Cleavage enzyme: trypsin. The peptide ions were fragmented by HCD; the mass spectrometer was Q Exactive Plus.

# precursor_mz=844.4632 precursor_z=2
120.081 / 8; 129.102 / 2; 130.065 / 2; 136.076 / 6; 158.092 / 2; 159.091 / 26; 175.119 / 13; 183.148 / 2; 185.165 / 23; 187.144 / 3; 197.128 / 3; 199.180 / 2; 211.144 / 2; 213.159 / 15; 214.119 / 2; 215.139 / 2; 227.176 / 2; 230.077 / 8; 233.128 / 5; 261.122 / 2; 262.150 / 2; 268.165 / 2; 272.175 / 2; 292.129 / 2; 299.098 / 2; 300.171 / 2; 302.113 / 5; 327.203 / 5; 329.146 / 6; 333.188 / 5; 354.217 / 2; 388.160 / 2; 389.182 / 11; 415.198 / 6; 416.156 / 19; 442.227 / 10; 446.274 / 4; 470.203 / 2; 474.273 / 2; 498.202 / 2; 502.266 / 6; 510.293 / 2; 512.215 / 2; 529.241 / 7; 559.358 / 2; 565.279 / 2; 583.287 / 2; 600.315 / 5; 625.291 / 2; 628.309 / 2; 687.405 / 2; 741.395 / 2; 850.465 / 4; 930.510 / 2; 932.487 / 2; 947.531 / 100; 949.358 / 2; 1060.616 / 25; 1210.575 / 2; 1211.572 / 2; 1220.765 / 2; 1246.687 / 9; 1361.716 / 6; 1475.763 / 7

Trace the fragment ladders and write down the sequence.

Given a precursor m/z of 844.4632 and a charge of 2+, the neutral mass equals 1686.912 Da.

y ions in order from the C-terminus, measured from water plus a proton (19.018):
y1 175.119: +156.101 = R
y2 262.150: +87.031 = S
y3 333.188: +71.038 = A
y4 446.274: +113.086 = L/I
y5 559.358: +113.084 = L/I
y6 687.405: +128.047 = Q
y7 850.465: +163.060 = Y
y8 947.531: +97.066 = P
y9 1060.616: +113.085 = L/I
y10 1246.687: +186.071 = W
y11 1361.716: +115.029 = D
y12 1475.763: +114.047 = N
The last y ion falls 212.16 short of MH+, which corresponds to a gap that could be L/I + V

b series, N-terminal end first, starting from the mass of a proton (1.007):
b2 213.159: +212.152 = a gap that could be L/I + V
b3 327.203: +114.044 = N
b4 442.227: +115.024 = D
b5 628.309: +186.082 = W
b6 741.395: +113.086 = L/I

Partial sequence: [gap 212.152]NDWLPYQLLASR. L stands for leucine or isoleucine, which have the same mass.

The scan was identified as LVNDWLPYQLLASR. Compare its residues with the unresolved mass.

212.152: LV, 212.152 by calculation
Total: 1686.909 Da calculated, 1686.912 Da from the precursor.

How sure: 99%
Fragment assignments: 175.12 -> y1, 262.15 -> y2, 333.19 -> y3, 446.27 -> y4, 559.36 -> y5, 687.41 -> y6, 850.47 -> y7, 947.53 -> y8, 474.27 -> y8++, 1060.62 -> y9, 1246.69 -> y10, 1361.72 -> y11, 1475.76 -> y12, 213.16 -> b2, 327.20 -> b3, 442.23 -> b4, 628.31 -> b5, 741.40 -> b6, 158.09 -> y1-NH3, 930.51 -> y8-NH3, 185.17 -> a2, 600.32 -> a5, 183.15 -> internal LP-CO, 199.18 -> internal LL-CO, 211.14 -> internal LP, 214.12 -> internal VN, 227.18 -> internal LL, 230.08 -> internal ND, 233.13 -> internal PY-CO, 261.12 -> internal PY, 272.18 -> internal WL-CO, 292.13 -> internal YQ, 300.17 -> internal WL, 302.11 -> internal DW, 329.15 -> internal VND, 389.18 -> internal PYQ, 415.20 -> internal DWL, 416.16 -> internal NDW, 502.27 -> internal LPYQ, 529.24 -> internal NDWL, 136.08 -> immonium Y, 159.09 -> immonium W